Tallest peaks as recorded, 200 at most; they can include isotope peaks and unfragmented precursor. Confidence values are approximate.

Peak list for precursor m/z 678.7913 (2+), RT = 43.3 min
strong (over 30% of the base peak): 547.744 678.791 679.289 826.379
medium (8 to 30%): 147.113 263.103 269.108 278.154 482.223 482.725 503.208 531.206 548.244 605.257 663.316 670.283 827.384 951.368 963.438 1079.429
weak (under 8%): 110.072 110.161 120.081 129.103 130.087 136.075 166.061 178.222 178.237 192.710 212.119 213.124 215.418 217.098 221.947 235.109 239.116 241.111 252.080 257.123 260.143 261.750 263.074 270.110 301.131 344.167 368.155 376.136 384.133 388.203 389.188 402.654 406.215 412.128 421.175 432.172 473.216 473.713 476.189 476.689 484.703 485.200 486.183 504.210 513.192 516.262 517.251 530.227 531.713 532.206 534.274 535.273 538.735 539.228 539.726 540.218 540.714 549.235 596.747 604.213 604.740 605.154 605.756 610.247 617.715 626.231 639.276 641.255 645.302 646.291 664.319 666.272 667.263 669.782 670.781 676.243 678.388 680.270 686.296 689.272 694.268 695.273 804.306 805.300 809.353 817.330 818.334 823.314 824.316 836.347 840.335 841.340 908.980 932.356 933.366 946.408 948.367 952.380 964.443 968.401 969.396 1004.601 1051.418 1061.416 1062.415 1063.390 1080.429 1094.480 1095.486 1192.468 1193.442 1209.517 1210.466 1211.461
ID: FDMHYEQQMK (confidence 99%)
Modified residues: none; Monoisotopic mass: 1355.5638 Da; Backbone bonds with an ion: 9 of 9; Order not fixed by the main ion series: none
Matched peaks: 147.113: y1 | 278.154: y2 | 406.215: y3 | 534.274: y4 | 663.316: y5 | 826.379: y6 | 963.438: y7 | 482.223: y7^2+ | 1094.480: y8 | 547.744: y8^2+ | 1209.517: y9 | 605.257: y9^2+ | 263.103: b2 | 531.206: b4 | 694.268: b5 | 823.314: b6 | 951.368: b7 | 476.189: b7^2+ | 1079.429: b8 | 540.218: b8^2+ | 1210.466: b9 | 129.103: y1-H2O | 130.087: y1-NH3 | 260.143: y2-H2O | 388.203: y3-H2O | 389.188: y3-NH3 | 516.262: y4-H2O | 517.251: y4-NH3 | 645.302: y5-H2O | 646.291: y5-NH3 | 809.353: y6-NH3 | 946.408: y7-NH3 | 473.216: y7-H2O^2+ | 473.713: y7-NH3^2+ | 538.735: y8-H2O^2+ | 539.228: y8-NH3^2+ | 596.747: y9-NH3^2+ | 376.136: b3-H2O | 513.192: b4-H2O | 933.366: b7-H2O | 1061.416: b8-H2O | 1192.468: b9-H2O | 1193.442: b9-NH3 | 235.109: a2 | 503.208: a4 | 666.272: a5 | 669.782: parent-H2O^2+ | 670.283: parent-NH3^2+ | 678.791: parent^2+ | 241.111: MH-CO internal | 257.123: QQ internal | 269.108: MH internal | 301.131: HY internal | 384.133: DMH internal | 421.175: YEQ internal | 432.172: MHY internal | 549.235: YEQQ internal | 110.072: immonium H | 120.081: immonium F | 136.075: immonium Y | 270.110: MH internal iso1 | 476.689: b7^2+ iso1 | 482.725: y7^2+ iso1 | 504.210: a4 iso1 | 532.206: b4 iso1 | 535.273: y4 iso1 | 539.726: y8-NH3^2+ iso1 | 548.244: y8^2+ iso1 | 605.756: y9^2+ iso1 | 664.319: y5 iso1 | 670.781: parent-NH3^2+ iso1 | 679.289: parent^2+ iso1 | 695.273: b5 iso1 | 824.316: b6 iso1 | 827.384: y6 iso1 | 952.380: b7 iso1 | 964.443: y7 iso1 | 1080.429: b8 iso1 | 1095.486: y8 iso1 | 1211.461: b9 iso1

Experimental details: The proteins had been digested by trypsin. Fragmentation by HCD; spectra measured on Orbitrap Fusion Lumos.